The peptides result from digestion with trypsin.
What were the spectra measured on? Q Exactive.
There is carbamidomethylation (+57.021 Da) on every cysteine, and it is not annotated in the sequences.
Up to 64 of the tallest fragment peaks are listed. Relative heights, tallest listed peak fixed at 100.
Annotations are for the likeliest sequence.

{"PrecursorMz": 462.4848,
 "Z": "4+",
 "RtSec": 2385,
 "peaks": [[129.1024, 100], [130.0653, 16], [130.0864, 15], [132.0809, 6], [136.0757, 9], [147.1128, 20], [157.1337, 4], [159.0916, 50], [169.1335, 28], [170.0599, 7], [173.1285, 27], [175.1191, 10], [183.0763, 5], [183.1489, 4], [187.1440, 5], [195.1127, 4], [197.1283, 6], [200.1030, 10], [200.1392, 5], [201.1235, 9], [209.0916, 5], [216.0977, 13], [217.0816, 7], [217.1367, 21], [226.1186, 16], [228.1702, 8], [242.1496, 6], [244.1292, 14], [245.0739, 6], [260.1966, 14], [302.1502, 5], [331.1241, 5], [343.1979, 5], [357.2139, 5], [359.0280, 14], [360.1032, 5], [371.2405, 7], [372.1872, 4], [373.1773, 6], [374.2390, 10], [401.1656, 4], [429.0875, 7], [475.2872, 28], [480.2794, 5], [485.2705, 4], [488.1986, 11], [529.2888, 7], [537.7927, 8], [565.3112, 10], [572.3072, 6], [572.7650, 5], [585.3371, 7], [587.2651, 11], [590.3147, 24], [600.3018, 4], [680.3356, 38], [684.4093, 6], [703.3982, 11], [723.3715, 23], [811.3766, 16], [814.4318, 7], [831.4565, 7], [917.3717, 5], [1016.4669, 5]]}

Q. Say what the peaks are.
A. 147.1128 is y1 +K, 260.1966 is y2 +L, 374.2390 is y3 +N, 475.2872 is y4 +T, 590.3147 is y5 +D, 703.3982 is y6 +L, 831.4565 is y7 +Q, 480.2794 is y8++ +K, 537.7927 is y9++ +D, 228.1702 is b2 +VK, 343.1979 is b3 +D, 587.2651 is b5 +ED, 1016.4669 is b8 +WDK, 572.7650 is b9++ +Q, 129.1024 is y1-H2O, 130.0864 is y1-NH3, 357.2139 is y3-NH3, 572.3072 is y5-H2O, 814.4318 is y7-NH3, 331.1241 is int(DTN), 360.1032 is int(DED), 372.1872 is int(DKQ), 485.2705 is int(DKQL), 488.1986 is int(KDED), 159.0916 is imm. W

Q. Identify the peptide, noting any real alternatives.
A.
- VKDEDWDKQLDTNLK (confidence 99%)

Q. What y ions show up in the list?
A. y1, y2, y3, y4, y5, y6, y7, y8 and y9.

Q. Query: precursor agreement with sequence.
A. m/z (calc) = 462.4850; error = -0.4 ppm.